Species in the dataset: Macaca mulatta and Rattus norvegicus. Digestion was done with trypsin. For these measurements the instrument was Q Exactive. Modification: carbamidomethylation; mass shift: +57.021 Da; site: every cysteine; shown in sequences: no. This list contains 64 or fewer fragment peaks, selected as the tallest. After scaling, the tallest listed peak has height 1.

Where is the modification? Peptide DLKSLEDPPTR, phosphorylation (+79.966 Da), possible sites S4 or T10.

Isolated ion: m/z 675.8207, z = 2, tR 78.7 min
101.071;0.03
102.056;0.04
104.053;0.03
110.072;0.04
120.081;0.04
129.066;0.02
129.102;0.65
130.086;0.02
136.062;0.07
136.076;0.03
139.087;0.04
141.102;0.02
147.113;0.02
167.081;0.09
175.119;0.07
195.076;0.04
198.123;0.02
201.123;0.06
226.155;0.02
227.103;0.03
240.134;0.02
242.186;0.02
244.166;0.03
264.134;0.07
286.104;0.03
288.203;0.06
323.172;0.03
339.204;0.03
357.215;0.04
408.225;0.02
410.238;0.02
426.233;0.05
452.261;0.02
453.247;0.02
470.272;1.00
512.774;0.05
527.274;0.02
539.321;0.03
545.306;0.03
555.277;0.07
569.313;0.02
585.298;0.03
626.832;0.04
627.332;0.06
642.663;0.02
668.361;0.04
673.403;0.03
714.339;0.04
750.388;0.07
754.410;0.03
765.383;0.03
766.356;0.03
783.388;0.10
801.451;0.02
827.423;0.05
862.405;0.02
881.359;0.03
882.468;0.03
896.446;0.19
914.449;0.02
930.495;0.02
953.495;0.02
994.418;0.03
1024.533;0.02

It is S4, and not T10, that fits y4+ at 470.272, y6+ at 714.339 and y7+ at 827.423. The modification resides on S4; written in full, DLKS(+79.97)LEDPPTR.

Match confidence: 99%
Fragment matches: 470.27 -> y4+, 896.45 -> y8-H3PO4+, 783.39 -> b7-H3PO4+, 175.12 -> y1+, 201.12 -> a2+, 512.77 -> y9-H3PO4++, 426.23 -> b4-H3PO4+, 827.42 -> y7+, 102.06 -> imm(E), 714.34 -> y6+, 668.36 -> b6-H3PO4+, 357.22 -> b3+, 626.83 -> prec-H3PO4++, 585.30 -> y5+, 881.36 -> b7+, 539.32 -> b5-H3PO4+, 339.20 -> b3-H2O+, 994.42 -> y8+, 242.19 -> internal-LK, 453.25 -> y4-NH3+, 1024.53 -> y9-H3PO4+, 569.31 -> y10-H3PO4++, 452.26 -> y4-H2O+